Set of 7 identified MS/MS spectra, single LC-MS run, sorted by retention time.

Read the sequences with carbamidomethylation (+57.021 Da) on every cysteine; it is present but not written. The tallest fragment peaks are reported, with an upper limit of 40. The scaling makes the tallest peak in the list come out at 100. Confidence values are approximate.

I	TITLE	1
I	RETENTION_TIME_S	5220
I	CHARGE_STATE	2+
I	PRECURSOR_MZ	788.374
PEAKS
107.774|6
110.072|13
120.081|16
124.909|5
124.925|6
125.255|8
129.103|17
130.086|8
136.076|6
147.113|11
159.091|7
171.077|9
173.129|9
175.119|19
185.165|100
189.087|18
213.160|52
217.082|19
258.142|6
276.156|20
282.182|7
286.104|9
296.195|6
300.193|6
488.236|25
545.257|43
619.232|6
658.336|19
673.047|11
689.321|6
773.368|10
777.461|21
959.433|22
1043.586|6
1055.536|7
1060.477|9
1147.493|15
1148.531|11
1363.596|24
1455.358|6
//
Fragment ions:
y1+ +K	147.11
y2+ +E	276.16
y4+ +PD	488.24
y5+ +G	545.26
y6+ +L	658.34
y7+ +D	773.37
y9+ +GE	959.43
y10+ +T	1060.48
y13+ +SES	1363.60
b2+ +IV	213.16
b3+ +S	300.19
y1-H2O+	129.10
y1-NH3+	130.09
y2-H2O+	258.14
b3-H2O+	282.18
a2+	185.17
internal-ST-H2O	171.08
internal-ST	189.09
internal-SE	217.08
Peptide: IVSESTGEDLGPDEK - 99%
Formula: C65H106N16O29; Protein: Propionate--CoA ligase (prpE, A0ABR4RJ03); Protein's organism: Bordetella bronchiseptica; Neutral mass: 1574.733 Da; Residues the ladder does not order: I1-V2, E4-S5, G7-E8, P12-D13

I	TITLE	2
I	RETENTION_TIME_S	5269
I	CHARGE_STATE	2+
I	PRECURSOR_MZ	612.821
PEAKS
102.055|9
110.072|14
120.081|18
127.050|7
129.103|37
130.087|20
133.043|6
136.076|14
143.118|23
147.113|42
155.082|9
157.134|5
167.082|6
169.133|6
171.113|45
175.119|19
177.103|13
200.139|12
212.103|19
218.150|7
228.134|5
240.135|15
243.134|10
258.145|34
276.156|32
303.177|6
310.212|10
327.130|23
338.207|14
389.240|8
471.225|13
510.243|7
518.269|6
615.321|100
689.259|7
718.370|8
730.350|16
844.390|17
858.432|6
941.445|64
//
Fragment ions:
y1+ +R	175.12
y3+ +GA	303.18
y5+ +TN	518.27
y6+ +P	615.32
y7+ +D	730.35
y8+ +N	844.39
y9+ +P	941.45
y9++	471.23
b2+ +VA	171.11
a2+	143.12
internal-PN	212.10
internal-PND	327.13
Peptide: VAIPNDPTNGAR - 99%
Formula: C51H85N17O18; Protein: Lipoprotein, YaeC family (L490_0142, A0ABR4RJD9); Protein's organism: Bordetella bronchiseptica; Neutral mass: 1223.627 Da; Residues the ladder does not order: V1-A2, T8-N9, G10-A11

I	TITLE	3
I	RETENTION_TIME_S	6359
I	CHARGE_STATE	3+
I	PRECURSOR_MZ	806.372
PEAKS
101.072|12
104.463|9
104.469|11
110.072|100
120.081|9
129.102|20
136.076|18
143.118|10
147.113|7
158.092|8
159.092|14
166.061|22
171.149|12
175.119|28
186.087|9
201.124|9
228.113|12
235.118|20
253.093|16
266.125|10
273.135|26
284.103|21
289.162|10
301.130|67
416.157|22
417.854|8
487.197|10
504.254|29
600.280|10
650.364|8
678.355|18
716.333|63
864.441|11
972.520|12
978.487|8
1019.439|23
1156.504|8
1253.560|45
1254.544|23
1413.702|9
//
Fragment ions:
y1+ +R	175.12
y5+	504.25
y7+ +PD	716.33
y10+ +STD	1019.44
y11+ +H	1156.50
y12+ +P	1253.56
b2+ +YH	301.13
b3+ +D	416.16
b4+ +A	487.20
b5+ +L	600.28
b9+	978.49
y1-NH3+	158.09
a2+	273.14
internal-QG	186.09
internal-PH	235.12
internal-HD	253.09
internal-GAH	266.13
immonium Q	101.07
immonium H	110.07
immonium Y	136.08
immonium W	159.09
Peptide: YHDALLGAHWPHSTDPDQGSGR - 99%
Formula: C105H149N33O34; Protein: Inositol-1-monophosphatase (L490_1502, A0ABR4R913); Protein's organism: Bordetella bronchiseptica; Neutral mass: 2416.094 Da; Residues the ladder does not order: Y1-H2, L6-H9, S13-D15, P16-D17, Q18-G21

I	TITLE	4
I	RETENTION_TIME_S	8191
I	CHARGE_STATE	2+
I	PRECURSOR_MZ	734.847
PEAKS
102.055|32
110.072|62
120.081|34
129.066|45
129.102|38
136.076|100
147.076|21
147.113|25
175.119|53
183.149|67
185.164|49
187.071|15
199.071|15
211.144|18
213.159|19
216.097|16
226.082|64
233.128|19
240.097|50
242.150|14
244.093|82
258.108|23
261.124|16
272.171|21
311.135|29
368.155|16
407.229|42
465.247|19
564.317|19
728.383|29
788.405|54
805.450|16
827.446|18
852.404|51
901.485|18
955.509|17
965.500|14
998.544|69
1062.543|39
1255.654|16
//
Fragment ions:
y1+ +R	175.12
y7+	852.40
y9+ +PI	1062.54
b2+ +EN	244.09
y7-CH4SO+	788.41
y9-CH4SO+	998.54
b2-H2O+	226.08
a1+	102.06
a2+	216.10
immonium Y	136.08
Peptide: ENYPIGCM[Oxidation]VTLR - 90%
Formula: C62H101N17O20S2; Protein: Large ribosomal subunit protein uL5 (rplE, Q7WRB1); Protein's organism: Bordetella bronchiseptica; Neutral mass: 1467.679 Da; Residues the ladder does not order: E1-N2, P4-I5, G6-L11

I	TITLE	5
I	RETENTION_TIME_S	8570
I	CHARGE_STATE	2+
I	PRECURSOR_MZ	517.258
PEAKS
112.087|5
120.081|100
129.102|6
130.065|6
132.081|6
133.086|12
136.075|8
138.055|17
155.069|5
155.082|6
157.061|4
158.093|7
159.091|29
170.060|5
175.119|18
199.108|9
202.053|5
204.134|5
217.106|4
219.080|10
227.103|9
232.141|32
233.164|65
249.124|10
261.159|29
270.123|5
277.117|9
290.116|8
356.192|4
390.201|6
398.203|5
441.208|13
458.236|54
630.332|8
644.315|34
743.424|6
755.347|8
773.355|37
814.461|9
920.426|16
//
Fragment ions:
y1+ +R	175.12
y2+ +G	232.14
y4+ +PE	458.24
y5+ +W	644.32
y6+ +E	773.36
y7+ +F	920.43
b2+ +IF	261.16
b3+ +E	390.20
y1-NH3+	158.09
y4-NH3+	441.21
y6-H2O+	755.35
a2+	233.16
internal-PE-CO	199.11
internal-PE	227.10
internal-FE-CO	249.12
internal-FE	277.12
immonium R-NH3	112.09
immonium F	120.08
immonium W	159.09
Peptide: IFEWPEGR - 99%
Formula: C49H68N12O13; Protein: Adenosylhomocysteinase (ahcY, Q7WQX5); Protein's organism: Bordetella bronchiseptica; Neutral mass: 1032.501 Da; Residues the ladder does not order: P5-E6

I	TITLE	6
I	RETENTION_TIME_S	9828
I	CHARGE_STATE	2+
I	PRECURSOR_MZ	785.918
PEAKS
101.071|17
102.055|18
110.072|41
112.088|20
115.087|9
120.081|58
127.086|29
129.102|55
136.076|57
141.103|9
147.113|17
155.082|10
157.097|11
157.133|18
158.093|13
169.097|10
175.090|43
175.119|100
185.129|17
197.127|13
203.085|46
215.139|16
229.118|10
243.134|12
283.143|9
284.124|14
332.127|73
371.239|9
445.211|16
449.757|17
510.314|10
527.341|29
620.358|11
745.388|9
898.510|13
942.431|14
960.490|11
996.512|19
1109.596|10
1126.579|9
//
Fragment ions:
y1+ +R	175.12
y4+ +PVR	527.34
y7+ +ELE	898.51
y7++	449.76
y10++ +IID	620.36
b2+ +AM	203.09
b3+ +E	332.13
b4+ +I	445.21
y1-NH3+	158.09
y4-NH3+	510.31
y8-NH3+	996.51
y9-NH3+	1109.60
a2+	175.09
internal-PV	197.13
internal-EI-CO	215.14
internal-ID	229.12
internal-EI	243.13
immonium E	102.06
immonium R-NH3	112.09
Peptide: AMEIIDELEPVRR - 99%
Formula: C67H115N19O22S; Protein: Anthranilate synthase component 1 (trpE, A0ABR4RLE2); Protein's organism: Bordetella bronchiseptica; Neutral mass: 1569.821 Da; Residues the ladder does not order: A1-M2, I5-D6, E7-E9, P10-R12

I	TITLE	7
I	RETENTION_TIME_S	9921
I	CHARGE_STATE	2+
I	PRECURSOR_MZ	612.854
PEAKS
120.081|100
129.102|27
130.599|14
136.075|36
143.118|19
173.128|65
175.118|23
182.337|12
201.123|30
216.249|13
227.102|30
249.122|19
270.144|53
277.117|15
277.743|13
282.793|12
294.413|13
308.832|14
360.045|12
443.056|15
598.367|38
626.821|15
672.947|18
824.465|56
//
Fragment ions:
y1+ +R	175.12
y6+	598.37
y8+ +PE	824.47
b2+ +SL	201.12
b3-H2O+	270.14
a2+	173.13
Peptide: SLSLPEPAALAR - 90%
Formula: C54H93N15O17; Protein: biotin--[biotin carboxyl-carrier protein] ligase (L490_5018, A0ABR4REX4); Protein's organism: Bordetella bronchiseptica; Neutral mass: 1223.693 Da; Residues the ladder does not order: S1-L2, S3-L4, P5-E6, P7-A11

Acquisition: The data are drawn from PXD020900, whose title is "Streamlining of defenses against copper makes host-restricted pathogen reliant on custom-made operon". The sample under study is from Bordetella bronchiseptica. Protease for the digest: trypsin. Acquisition instrument: Q Exactive.